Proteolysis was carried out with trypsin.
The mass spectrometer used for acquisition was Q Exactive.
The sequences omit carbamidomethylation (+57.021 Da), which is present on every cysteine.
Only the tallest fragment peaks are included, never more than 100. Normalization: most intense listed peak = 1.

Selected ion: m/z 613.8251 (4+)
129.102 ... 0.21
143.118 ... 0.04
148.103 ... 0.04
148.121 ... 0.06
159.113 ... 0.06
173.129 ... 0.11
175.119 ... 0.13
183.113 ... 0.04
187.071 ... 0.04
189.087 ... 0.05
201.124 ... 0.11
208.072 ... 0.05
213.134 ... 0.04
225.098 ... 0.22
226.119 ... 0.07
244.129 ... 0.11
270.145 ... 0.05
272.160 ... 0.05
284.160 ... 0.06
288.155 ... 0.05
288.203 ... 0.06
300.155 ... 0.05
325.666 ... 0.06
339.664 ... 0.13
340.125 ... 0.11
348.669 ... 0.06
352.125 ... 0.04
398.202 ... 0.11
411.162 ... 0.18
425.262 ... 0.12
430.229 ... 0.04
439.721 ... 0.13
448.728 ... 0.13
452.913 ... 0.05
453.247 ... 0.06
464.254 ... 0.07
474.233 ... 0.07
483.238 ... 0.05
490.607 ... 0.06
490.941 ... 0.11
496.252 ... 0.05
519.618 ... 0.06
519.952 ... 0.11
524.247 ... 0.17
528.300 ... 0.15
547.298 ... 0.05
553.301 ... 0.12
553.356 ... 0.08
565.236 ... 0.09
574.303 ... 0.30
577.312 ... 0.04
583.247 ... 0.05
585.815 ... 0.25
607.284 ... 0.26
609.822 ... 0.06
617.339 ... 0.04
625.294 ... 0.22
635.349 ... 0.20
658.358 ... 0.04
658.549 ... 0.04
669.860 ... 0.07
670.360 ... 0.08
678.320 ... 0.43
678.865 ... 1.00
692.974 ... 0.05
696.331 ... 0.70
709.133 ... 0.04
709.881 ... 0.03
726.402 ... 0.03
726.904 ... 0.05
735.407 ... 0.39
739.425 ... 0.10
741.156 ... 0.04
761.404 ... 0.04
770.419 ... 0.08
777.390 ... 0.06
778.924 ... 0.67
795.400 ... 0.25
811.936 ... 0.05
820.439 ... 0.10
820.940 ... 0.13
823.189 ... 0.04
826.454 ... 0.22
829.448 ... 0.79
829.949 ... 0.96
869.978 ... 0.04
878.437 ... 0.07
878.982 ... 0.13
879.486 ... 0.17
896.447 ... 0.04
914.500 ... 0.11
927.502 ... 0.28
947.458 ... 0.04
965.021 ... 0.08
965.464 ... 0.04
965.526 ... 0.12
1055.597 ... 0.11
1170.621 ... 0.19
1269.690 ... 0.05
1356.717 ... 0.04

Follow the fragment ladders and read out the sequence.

Since the precursor at m/z 613.8251 has charge 4+, its neutral mass is 2451.271 Da.

From a start of water plus a proton (19.018), the y ions read from the C-terminal end:
y1 175.119: +156.101 = R
y2 288.203: +113.084 = L/I
y3 425.262: +137.059 = H
y4 553.356: +128.094 = K
y? 739.425: +186.069 = a gap consistent with W, or A + D, or E + G
y? 826.454: +87.029 = S
y? 927.502: +101.048 = T
y? 1055.597: +128.095 = K
y? 1170.621: +115.024 = D
y? 1269.690: +99.069 = V
y? 1356.717: +87.027 = S
From the final y ion to the full peptide (MH+): 1095.56 = a gap of unknown composition

b ions in order from the N-terminus, measured from a proton (1.007):
b2 225.098: +224.091 = a gap consistent with H + S
b3 340.125: +115.027 = D
b4 411.162: +71.037 = A
b5 524.247: +113.085 = L/I
b6 625.294: +101.047 = T
b7 696.331: +71.037 = A
b8 795.400: +99.069 = V
b9 896.447: +101.047 = T

Across the two ladders, b 896.447 to the complement of y 1356.717: 200.12 = a gap consistent with L/I + S, or T + V

Partial sequence: [224.091 Da]DALTAVT[200.12 Da]SVDKTS[186.069 Da]KHLR. Read L as L or I.

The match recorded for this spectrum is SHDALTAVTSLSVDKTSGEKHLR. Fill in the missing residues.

SH accounts for the 224.091 gap (calc. 224.091).
SL accounts for the 200.12 gap (calc. 200.116).
GE accounts for the 186.069 gap (calc. 186.064).
The whole peptide comes to 2451.272 Da, against 2451.271 measured.

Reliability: very strong
Annotation: y1 = 175.12, y2 = 288.20, y3 = 425.26, y3^2+ = 213.13, y4 = 553.36, y6 = 739.43, y7 = 826.45, y8 = 927.50, y8^2+ = 464.25, y9 = 1055.60, y9^2+ = 528.30, y10 = 1170.62, y10^2+ = 585.82, y11 = 1269.69, y11^2+ = 635.35, y12 = 1356.72, y12^2+ = 678.87, y12^3+ = 452.91, y13^2+ = 735.41, y13^3+ = 490.61, y14^2+ = 778.92, y14^3+ = 519.62, y15^2+ = 829.45, y15^3+ = 553.30, y16^2+ = 878.98, y17^2+ = 914.50, y18^2+ = 965.02, b2 = 225.10, b3 = 340.13, b4 = 411.16, b5 = 524.25, b6 = 625.29, b7 = 696.33, b7^2+ = 348.67, b8 = 795.40, b8^2+ = 398.20, b9 = 896.45, b9^2+ = 448.73, y12-H2O^2+ = 669.86, y13-H2O^2+ = 726.40, y15-H2O^2+ = 820.44, y15-NH3^2+ = 820.94, y16-H2O^2+ = 869.98, b6-H2O = 607.28, b7-H2O = 678.32, b7-H2O^2+ = 339.66, b8-H2O = 777.39, b9-H2O = 878.44, b9-H2O^2+ = 439.72, b10-H2O = 965.46, b10-H2O^2+ = 483.24, a5 = 496.25, internal VT-CO = 173.13, internal VT-H2O = 183.11, internal DA = 187.07, internal TS = 189.09, internal VT = 201.12, internal DK = 244.13, internal VTS-H2O = 270.15, internal TAV = 272.16, internal VTS = 288.16, internal DAL = 300.16, internal SVDK = 430.23, y12^3+ isotope = 453.25, y14^3+ isotope = 519.95, y12-H2O^2+ isotope = 670.36, y13-H2O^2+ isotope = 726.90, y15^2+ isotope = 829.95, y16^2+ isotope = 879.49, y18^2+ isotope = 965.53